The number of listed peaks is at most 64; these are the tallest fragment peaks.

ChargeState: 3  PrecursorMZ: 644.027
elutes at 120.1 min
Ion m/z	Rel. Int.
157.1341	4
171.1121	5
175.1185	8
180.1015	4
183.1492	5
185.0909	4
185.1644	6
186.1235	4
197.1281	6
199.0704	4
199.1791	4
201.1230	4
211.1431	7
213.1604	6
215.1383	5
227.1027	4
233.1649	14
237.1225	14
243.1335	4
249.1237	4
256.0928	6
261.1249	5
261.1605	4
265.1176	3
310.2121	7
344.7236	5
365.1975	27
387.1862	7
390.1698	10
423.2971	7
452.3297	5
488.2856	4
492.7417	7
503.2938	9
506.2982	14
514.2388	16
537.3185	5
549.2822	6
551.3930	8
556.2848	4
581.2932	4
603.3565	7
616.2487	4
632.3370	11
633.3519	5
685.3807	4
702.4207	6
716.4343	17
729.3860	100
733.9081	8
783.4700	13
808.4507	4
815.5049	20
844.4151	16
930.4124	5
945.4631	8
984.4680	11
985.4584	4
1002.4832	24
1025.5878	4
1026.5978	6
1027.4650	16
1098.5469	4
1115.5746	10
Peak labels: y1 +R at 175.1185, y4 +NTI at 503.2938, y5 +E at 632.3370, y6 +P at 729.3860, y6++ at 365.1975, y7 +D at 844.4151, y8 +T at 945.4631, y9 +G at 1002.4832, y10 +L at 1115.5746, b2 +TY at 265.1176, b4 +KL at 506.2982, b5 +P at 603.3565, b6 +I at 716.4343, b7 +V at 815.5049, y3-H2O++ at 186.1235, y9-H2O at 984.4680, y9-NH3 at 985.4584, y9-H2O++ at 492.7417, y10-NH3 at 1098.5469, y10-H2O++ at 549.2822, b4-H2O at 488.2856, a2 at 237.1225, internal-LG at 171.1121, internal-LP-CO at 183.1492, internal-IV-CO at 185.1644, internal-TI-H2O at 197.1281, internal-LP at 211.1431, internal-IV at 213.1604, internal-TI at 215.1383, internal-PE at 227.1027, internal-PIV at 310.2121, internal-LGTD at 387.1862, internal-LPIV at 423.2971
Sequence: TYKLPIVLGTDPENTIR [99%]
Modified residues: none; Calculated mass: 1929.0571 Da; Share of listed intensity explained: 67%; Cleavages seen: 12 of 16

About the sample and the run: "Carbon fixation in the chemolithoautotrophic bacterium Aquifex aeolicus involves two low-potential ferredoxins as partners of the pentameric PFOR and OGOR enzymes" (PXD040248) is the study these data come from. Species of origin: Aquifex aeolicus. Cells lysed, total soluble and membrane proteins solubilised in 5% SDS, trypsin digested on S-Trap micro columns; nano-LC C18 (EASY-spray) on Q Exactive Plus, top-10 data-dependent acquisition, Proteome Discoverer/Sequest search. Sample details: strain: VF5; material: cells; medium: SME mineral medium with H2/CO2 and thiosulfate; time: late exponential phase; extract: soluble fraction. Digestion protease: trypsin. For these spectra the fragmentation method was HCD.